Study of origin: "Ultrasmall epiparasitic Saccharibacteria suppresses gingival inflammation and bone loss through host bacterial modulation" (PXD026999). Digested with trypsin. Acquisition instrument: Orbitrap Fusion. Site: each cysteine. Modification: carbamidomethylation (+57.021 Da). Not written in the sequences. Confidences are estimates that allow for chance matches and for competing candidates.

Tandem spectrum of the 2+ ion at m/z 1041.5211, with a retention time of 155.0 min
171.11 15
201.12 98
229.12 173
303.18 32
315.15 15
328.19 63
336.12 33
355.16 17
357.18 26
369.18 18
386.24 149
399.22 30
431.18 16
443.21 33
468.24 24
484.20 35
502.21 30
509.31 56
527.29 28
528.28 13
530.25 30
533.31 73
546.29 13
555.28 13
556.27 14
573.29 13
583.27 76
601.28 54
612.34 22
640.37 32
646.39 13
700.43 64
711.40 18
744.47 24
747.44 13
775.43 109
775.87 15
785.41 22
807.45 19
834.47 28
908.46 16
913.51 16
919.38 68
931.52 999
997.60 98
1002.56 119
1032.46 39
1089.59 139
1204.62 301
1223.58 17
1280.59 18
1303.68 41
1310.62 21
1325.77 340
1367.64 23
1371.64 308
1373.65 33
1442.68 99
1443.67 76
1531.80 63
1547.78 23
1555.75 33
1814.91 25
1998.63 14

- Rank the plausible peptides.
  AVVEQIAPELIGEEADDQR
Chance of being right: 99%

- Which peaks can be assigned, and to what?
  171.11 = b2, 303.18 = y2, 399.22 = b4, 527.29 = b5, 573.29 = y10 2+, 640.37 = b6, 711.40 = b7, 919.38 = y8, 1032.46 = y9, 1371.64 = y12, 1442.68 = y13, 1531.80 = b15-H2O, 1555.75 = y14

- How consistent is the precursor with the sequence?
  theoretical_mz=1041.5211; error=0.0 ppm.

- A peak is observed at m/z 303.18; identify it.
  Ion y2 is the peak at m/z 303.18: the last 2 residues (QR), charge 1+.